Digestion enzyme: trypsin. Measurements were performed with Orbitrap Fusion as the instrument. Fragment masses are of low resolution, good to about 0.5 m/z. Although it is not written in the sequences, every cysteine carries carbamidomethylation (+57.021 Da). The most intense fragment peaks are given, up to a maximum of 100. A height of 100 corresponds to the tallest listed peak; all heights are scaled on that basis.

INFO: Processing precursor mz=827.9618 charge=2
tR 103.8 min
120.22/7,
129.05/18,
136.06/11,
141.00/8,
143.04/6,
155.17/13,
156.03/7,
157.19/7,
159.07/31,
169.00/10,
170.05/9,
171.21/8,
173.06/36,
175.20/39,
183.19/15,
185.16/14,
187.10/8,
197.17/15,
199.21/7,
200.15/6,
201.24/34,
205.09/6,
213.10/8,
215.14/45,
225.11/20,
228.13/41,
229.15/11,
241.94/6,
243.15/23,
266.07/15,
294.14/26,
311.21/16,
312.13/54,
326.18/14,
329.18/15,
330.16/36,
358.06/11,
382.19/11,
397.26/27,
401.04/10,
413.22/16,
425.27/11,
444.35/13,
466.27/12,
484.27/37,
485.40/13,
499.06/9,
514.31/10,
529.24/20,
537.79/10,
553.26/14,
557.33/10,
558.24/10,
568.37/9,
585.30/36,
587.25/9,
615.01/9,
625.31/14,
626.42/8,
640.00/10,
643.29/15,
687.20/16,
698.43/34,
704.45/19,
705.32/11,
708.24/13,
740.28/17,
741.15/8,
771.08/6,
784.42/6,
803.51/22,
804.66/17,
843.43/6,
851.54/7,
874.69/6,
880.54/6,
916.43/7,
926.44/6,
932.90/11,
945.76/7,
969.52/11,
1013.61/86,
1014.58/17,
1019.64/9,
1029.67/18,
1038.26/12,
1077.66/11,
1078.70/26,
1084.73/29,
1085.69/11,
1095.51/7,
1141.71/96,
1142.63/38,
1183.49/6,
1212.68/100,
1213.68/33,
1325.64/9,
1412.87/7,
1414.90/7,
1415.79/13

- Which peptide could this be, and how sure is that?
  ELSIAGAWEITPVLR - 99%

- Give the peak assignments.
  1212.68 (y11) | 1141.71 (y10) | 1013.61 (y8) | 312.13 (b3-18) | 215.14 (a2) | 175.20 (y1) | 1142.63 (y10 iso1) | 484.27 (y4) | 585.30 (y5) | 330.16 (b3) | 698.43 (y6) | 1213.68 (y11 iso1) | 159.07 (immonium W) | 1084.73 (y9) | 243.15 (b2) | 225.11 (b2-18) | 1014.58 (y8 iso1) | 553.26 (b6-18) | 485.40 (y4 iso1) | 466.27 (y4-18) | 425.27 (b4-18) | 1085.69 (y9 iso1) | 514.31 (b5) | 568.37 (y5-17) | 1325.64 (y12) | 1412.87 (y13)

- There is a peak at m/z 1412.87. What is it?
  Ion y13 is the peak at m/z 1412.87: the last 13 residues (SIAGAWEITPVLR), charge 1+.